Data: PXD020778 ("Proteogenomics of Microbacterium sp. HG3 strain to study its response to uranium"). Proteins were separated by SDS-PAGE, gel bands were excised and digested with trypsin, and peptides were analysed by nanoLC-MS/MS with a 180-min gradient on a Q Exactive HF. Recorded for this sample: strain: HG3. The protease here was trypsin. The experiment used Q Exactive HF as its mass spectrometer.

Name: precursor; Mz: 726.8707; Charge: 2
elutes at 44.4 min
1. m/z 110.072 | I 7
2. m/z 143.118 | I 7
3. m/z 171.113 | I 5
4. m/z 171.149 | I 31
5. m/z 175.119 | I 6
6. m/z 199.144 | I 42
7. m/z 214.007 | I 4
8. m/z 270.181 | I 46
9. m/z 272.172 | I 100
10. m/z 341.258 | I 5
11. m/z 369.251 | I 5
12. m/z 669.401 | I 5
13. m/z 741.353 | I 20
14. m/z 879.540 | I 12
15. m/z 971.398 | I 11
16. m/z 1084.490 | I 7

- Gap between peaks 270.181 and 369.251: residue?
  That is a gap of 99.070, so it matches valine (V) (residue mass 99.068).

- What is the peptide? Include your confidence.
  1. VVAVIDDPDAADPR [near certain, 99%]

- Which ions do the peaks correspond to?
  internal VA-CO 143.12
internal VA 171.11
a2+ 171.15
y1+ 175.12
b2+ 199.14
b3+ 270.18
y2+ 272.17
b4+ 369.25
y7+ 741.35
y9+ 971.40
y10+ 1084.49

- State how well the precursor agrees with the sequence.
  The theoretical value, m/z 726.8701, yields a relative error of +0.8 ppm.

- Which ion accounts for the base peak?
  The ion at m/z 272.172 is y2+, corresponding to the last 2 residues (PR), charge 1+.

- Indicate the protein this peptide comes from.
  Alanine racemase (MLI01_13190, A0A4Y4B828, Microbacterium maritypicum), residues 383 to 396; it is shared, with other genes numbering 3.